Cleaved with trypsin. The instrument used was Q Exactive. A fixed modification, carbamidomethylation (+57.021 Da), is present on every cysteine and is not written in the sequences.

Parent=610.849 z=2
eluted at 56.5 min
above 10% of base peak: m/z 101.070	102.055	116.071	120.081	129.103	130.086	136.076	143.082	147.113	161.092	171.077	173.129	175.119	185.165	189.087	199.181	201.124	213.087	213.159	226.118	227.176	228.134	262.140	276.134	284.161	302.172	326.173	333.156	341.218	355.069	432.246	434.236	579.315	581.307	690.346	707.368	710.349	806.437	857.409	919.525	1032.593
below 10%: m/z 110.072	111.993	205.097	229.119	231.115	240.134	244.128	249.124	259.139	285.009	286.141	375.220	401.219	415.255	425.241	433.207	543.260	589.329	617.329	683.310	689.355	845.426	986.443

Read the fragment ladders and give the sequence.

A precursor at m/z 610.849 with charge 2+ means a neutral mass of 1219.683 Da.

We read the y series from the C-terminus, starting from water plus a proton (19.018):
y1 147.113: +128.095 = K
y2 262.140: +115.027 = D
y3 375.220: +113.080 = L/I
y4 432.246: +57.026 = G
y5 579.315: +147.069 = F
y6 707.368: +128.053 = Q
y7 806.437: +99.069 = V
y8 919.525: +113.088 = L/I
Remaining mass between the last y ion and MH+: 301.17 = a stretch that the mass alone does not identify

Stepping through the b ions from the N-terminus, beginning from a proton (1.007):
b2 189.087: +188.080 = maybe G + M, or S + T; order not shown
b3 302.172: +113.085 = L/I
b4 415.255: +113.083 = L/I

These steps get as far as <gap 188.080>LLVQFGLDK, leaving the gaps open. I and L are not distinguished.

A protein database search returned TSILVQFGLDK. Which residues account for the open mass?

TS accounts for the 188.080 gap (calc. 188.080).
Total: 1219.681 Da calculated, 1219.683 Da from the precursor.

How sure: high, 99%
Ion assignments:
- 147.113: y1
- 262.140: y2
- 375.220: y3
- 432.246: y4
- 579.315: y5
- 707.368: y6
- 806.437: y7
- 919.525: y8
- 189.087: b2
- 302.172: b3
- 415.255: b4
- 129.103: y1-H2O
- 130.086: y1-NH3
- 244.128: y2-H2O
- 689.355: y6-H2O
- 690.346: y6-NH3
- 171.077: b2-H2O
- 284.161: b3-H2O
- 161.092: a2
- 173.129: internal SI-CO
- 185.165: internal LV-CO
- 199.181: internal IL-CO
- 201.124: internal SI
- 205.097: internal FG
- 213.159: internal LV
- 227.176: internal IL
- 228.134: internal VQ
- 229.119: internal LD
- 276.134: internal QF
- 286.141: internal GLD
- 333.156: internal QFG
- 341.218: internal LVQ
- 433.207: internal FGLD
- 101.070: Imm-Q
- 120.081: Imm-F